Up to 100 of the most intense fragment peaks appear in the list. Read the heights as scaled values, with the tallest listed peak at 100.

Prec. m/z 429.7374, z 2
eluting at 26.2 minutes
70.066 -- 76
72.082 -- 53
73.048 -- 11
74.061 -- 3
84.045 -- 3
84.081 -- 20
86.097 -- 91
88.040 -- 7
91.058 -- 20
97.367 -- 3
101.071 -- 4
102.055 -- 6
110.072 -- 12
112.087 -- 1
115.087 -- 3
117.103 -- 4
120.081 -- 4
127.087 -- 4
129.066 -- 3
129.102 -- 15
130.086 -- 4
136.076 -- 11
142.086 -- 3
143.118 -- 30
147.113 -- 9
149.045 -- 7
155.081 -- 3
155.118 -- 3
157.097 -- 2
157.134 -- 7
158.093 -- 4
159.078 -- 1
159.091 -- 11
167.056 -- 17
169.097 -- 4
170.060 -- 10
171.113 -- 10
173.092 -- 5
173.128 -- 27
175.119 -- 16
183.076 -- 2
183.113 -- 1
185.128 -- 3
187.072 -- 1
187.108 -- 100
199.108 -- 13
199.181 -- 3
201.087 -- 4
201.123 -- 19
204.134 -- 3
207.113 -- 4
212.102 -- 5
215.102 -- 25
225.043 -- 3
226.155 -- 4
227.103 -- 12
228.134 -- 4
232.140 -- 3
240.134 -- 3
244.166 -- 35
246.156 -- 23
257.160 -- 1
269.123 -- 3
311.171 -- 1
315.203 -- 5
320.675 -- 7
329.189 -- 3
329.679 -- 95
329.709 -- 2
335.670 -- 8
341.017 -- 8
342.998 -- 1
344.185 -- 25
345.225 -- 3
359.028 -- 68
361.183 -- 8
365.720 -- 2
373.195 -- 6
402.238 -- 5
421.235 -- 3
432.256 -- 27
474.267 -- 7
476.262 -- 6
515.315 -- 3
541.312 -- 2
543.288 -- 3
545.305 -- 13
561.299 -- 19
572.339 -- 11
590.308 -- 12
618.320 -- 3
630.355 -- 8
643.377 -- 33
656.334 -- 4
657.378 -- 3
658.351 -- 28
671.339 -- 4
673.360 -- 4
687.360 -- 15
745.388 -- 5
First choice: LSPESLGR
P(correct): 99%
Mods: none
Chemical formula: C36H63N11O13
Calculated mass: 857.4607 Da
Precursor mass error: -0.5 ppm
Matched intensity: 35%
Backbone bonds with an ion: 7 of 7
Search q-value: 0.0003
Protein match: Aldo/keto reductase (Pden_5044, A1BC60)
Protein positions: 301-308
Taxon: Paracoccus denitrificans
Peak labels: [(70.066, "imm(P)"), (84.045, "imm(E-H2O)"), (86.097, "imm(L/I)"), (102.055, "imm(E)"), (112.087, "imm(R-NH3)"), (158.093, "y(1)-NH3"), (173.128, "a(2)"), (175.119, "y(1)"), (183.113, "b(2)-H2O"), (201.123, "b(2)"), (232.140, "y(2)"), (320.675, "y(6)-H2O(2+)"), (329.679, "y(6)(2+)"), (345.225, "y(3)"), (373.195, "y(7)(2+)"), (432.256, "y(4)"), (543.288, "y(5)-H2O"), (561.299, "y(5)"), (658.351, "y(6)"), (745.388, "y(7)")]

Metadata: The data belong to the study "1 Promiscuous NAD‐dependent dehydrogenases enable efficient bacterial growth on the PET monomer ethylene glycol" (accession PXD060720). The sample was prepared from Paracoccus denitrificans SD1. Recorded for this sample: material: cells. The enzyme used for digestion was trypsin. Mass spectrometer: Orbitrap Exploris 480. Fragmentation method: HCD.